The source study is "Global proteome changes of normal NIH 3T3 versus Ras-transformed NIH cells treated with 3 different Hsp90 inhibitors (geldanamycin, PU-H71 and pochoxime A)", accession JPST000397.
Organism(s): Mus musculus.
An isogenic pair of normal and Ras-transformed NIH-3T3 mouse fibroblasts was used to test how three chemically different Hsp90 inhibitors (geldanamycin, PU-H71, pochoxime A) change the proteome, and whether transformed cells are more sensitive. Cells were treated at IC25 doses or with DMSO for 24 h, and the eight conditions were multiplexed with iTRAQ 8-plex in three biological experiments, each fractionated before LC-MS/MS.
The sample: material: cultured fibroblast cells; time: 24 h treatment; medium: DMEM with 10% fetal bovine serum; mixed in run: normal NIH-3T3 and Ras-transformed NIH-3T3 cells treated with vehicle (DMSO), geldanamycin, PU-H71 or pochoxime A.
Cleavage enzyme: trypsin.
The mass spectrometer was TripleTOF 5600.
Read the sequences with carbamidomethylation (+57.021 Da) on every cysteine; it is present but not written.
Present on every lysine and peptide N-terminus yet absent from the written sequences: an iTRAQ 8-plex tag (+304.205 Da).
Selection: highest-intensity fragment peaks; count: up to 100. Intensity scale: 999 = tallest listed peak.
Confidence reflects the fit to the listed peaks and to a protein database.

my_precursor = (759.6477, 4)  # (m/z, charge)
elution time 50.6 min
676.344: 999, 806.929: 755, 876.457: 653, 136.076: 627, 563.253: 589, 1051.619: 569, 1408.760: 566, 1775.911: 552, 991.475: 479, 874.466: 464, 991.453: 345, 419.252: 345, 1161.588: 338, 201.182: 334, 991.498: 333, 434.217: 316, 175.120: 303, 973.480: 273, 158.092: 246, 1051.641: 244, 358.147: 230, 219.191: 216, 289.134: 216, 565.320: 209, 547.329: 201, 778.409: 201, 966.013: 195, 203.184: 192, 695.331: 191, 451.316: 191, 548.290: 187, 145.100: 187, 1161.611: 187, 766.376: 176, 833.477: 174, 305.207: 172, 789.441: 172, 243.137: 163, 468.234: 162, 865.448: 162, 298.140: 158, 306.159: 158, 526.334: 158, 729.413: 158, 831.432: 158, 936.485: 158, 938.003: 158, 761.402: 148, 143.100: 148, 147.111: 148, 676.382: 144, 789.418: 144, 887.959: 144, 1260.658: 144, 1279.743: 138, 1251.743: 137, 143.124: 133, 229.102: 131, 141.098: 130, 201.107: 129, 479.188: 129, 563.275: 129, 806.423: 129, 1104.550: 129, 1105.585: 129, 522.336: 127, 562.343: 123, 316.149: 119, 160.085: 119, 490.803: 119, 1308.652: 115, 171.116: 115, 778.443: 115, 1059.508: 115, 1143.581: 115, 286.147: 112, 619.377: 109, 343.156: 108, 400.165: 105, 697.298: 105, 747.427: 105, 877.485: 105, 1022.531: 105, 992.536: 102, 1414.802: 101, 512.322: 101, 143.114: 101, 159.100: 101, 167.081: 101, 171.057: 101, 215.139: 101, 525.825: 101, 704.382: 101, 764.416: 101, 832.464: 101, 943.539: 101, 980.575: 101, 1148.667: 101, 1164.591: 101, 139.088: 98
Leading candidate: NEKAPMEFGYVGIDSILEQMR [firm, 99%]
Mods: only the fixed ones | Calculated mass: 3034.5717 Da | Explained intensity: 45% | Cleavages seen: 19 of 20 | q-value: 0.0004 | Species: Mus musculus
Interpreted peaks: 136.08 -> Y immonium, 158.09 -> y1-NH3, 175.12 -> y1, 289.13 -> y2-NH3, 298.14 -> internal IDS-H2O, 306.16 -> y2, 316.15 -> internal IDS, 419.25 -> b1, 434.22 -> y3, 490.80 -> b3^2+, 548.29 -> b2, 563.25 -> y4, 676.34 -> y5, 778.41 -> b8^2+, 789.42 -> y6, 806.93 -> b9^2+, 876.46 -> y7, 938.00 -> b11^2+, 973.48 -> y8-H2O, 991.50 -> y8, 1051.64 -> b4, 1143.58 -> y10-H2O, 1148.67 -> b5, 1161.59 -> y10, 1260.66 -> y11, 1279.74 -> b6, 1408.76 -> b7, 1775.91 -> b10